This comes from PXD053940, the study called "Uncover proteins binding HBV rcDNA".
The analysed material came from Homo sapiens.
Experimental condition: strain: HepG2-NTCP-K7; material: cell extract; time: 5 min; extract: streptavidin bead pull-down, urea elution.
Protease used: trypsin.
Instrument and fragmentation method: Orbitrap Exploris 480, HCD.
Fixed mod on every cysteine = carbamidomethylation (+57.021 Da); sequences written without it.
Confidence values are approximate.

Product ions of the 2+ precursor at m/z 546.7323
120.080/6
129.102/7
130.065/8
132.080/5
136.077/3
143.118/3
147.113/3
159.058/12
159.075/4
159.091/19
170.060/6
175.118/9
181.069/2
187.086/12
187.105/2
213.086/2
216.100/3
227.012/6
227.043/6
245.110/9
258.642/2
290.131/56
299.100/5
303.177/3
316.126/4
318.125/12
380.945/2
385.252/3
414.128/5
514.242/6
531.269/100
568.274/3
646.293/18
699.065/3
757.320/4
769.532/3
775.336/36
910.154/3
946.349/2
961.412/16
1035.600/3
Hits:
  MWEDPMGAR - 99%
Modified residues: none | Calculated mass: 1091.4528 Da | Error: -2.6 ppm | Precursor neutral mass: 1091.450 Da | Order not shown by the fragments: P5-M6, G7-A8
Interpreted peaks:
175.118,y1
303.177,y3
531.269,y5
646.293,y6
775.336,y7
961.412,y8
318.125,b2
514.242,y5-17
757.320,y7-18
290.131,a2
213.086,DP internal
316.126,WE internal
159.091,Imm-W